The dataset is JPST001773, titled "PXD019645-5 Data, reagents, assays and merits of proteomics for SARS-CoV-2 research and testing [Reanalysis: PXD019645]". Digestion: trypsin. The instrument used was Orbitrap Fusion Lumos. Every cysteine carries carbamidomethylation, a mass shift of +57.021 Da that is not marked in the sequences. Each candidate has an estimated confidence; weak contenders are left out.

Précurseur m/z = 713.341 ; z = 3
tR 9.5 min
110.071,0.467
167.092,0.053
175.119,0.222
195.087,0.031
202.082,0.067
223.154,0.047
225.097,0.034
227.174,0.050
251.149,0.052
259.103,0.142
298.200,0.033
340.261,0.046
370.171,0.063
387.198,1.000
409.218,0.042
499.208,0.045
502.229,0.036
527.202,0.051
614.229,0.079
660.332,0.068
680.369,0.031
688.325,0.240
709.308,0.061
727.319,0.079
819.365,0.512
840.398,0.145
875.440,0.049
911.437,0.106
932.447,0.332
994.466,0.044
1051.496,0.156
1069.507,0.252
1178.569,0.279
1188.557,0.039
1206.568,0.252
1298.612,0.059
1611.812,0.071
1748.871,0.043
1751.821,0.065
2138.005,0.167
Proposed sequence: SNGMHSLIATGHLMSVDPDR (almost certain, 99%)
PTMs: none; Elemental formula: C88H144N28O30S2; Monoisotopic mass: 2137.0045 Da; Backbone bonds with an ion: 15 of 19; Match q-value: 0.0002; Order taken from the database: S1-N2, T10-G11, S15-V16, P18-D19
Matched peaks:
| m/z | ion |
|---|---|
| 110.071 | immonium H |
| 167.092 | internal-GH-CO |
| 175.119 | y1 |
| 195.087 | internal-GH |
| 202.082 | b2 |
| 223.154 | internal-HL-CO |
| 225.097 | internal-HS |
| 227.174 | internal-LI |
| 251.149 | internal-HL |
| 259.103 | b3 |
| 370.171 | y3-NH3 |
| 387.198 | y3 |
| 409.218 | internal-TGHL |
| 499.208 | a5 |
| 502.229 | y4 |
| 527.202 | b5 |
| 614.229 | b6 |
| 660.332 | b13^2+ |
| 688.325 | y6 |
| 709.308 | b7-H2O |
| 727.319 | b7 |
| 819.365 | y7 |
| 840.398 | b8 |
| 911.437 | b9 |
| 932.447 | y8 |
| 994.466 | b10-H2O |
| 1051.496 | b11-H2O |
| 1069.507 | b11 |
| 1178.569 | a12 |
| 1188.557 | b12-H2O |
| 1206.568 | b12 |
| 1298.612 | y12 |
| 1611.812 | y15 |
| 1748.871 | y16 |
| 1751.821 | b17 |
| 2138.005 | prec |